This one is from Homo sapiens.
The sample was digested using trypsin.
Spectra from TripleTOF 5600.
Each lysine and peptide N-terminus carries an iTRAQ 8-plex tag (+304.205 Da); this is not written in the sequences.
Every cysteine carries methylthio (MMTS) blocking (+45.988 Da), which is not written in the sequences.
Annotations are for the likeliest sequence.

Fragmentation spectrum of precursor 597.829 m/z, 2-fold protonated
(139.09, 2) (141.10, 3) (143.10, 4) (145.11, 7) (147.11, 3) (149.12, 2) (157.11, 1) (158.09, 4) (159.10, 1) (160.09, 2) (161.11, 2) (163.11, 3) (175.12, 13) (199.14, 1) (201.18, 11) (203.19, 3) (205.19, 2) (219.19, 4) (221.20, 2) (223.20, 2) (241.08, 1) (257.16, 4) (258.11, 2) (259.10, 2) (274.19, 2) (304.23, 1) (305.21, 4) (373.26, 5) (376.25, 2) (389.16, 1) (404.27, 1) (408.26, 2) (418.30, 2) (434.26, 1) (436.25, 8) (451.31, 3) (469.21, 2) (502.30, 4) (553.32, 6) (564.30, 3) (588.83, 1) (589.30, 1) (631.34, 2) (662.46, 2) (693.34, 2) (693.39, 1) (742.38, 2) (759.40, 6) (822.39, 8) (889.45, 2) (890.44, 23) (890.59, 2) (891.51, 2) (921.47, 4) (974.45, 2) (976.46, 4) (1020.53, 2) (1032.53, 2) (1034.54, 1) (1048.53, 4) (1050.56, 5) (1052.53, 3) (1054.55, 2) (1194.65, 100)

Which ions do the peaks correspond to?
y1 175.12, y2 274.19, y3 373.26, y4 502.30, y5 631.34, y6 759.40, b1 436.25, b2 564.30, b3 693.34, b4 822.39, b5 921.47, b6 1020.53, y1-H2O 157.11, y1-NH3 158.09, y2-NH3 257.16, y6-NH3 742.38, a1 408.26, precursor-H2O++ 588.83, precursor-NH3++ 589.30, precursor 1194.65, cleaved tag 305.21

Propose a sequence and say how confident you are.
MQEEVVR
Probability: 99%
Next best: none in contention

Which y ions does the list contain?
y1, y2, y3, y4, y5 and y6.

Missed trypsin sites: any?
It has none.